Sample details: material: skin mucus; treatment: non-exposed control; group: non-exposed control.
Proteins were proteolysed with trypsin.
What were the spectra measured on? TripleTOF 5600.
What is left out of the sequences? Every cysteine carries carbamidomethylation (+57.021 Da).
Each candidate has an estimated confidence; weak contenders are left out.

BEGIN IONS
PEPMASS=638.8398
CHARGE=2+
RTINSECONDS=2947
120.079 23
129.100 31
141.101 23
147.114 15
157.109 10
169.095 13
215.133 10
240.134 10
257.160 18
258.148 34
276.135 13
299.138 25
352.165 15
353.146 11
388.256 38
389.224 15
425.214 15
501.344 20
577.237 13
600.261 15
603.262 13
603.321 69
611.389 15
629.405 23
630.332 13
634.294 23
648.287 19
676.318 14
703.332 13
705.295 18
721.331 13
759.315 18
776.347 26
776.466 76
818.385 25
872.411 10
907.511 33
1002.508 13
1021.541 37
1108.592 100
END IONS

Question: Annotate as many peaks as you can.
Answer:
m/z 147.114: y1
m/z 388.256: y3
m/z 501.344: y4
m/z 629.405: y5
m/z 776.466: y6
m/z 907.511: y7
m/z 1021.541: y8
m/z 1108.592: y9
m/z 603.321: y10 2+
m/z 169.095: b2
m/z 648.287: b6
m/z 776.347: b7
m/z 1002.508: b9
m/z 257.160: y2-H2O
m/z 258.148: y2-NH3
m/z 352.165: b4-H2O
m/z 353.146: b4-NH3
m/z 759.315: b7-NH3
m/z 872.411: b8-NH3
m/z 141.101: a2
m/z 630.332: precursor-NH3 2+
m/z 276.135: FQ internal
m/z 299.138: PSN internal
m/z 120.079: immonium F

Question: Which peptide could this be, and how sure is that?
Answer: APSNMFQIIQK (confidence 0.99)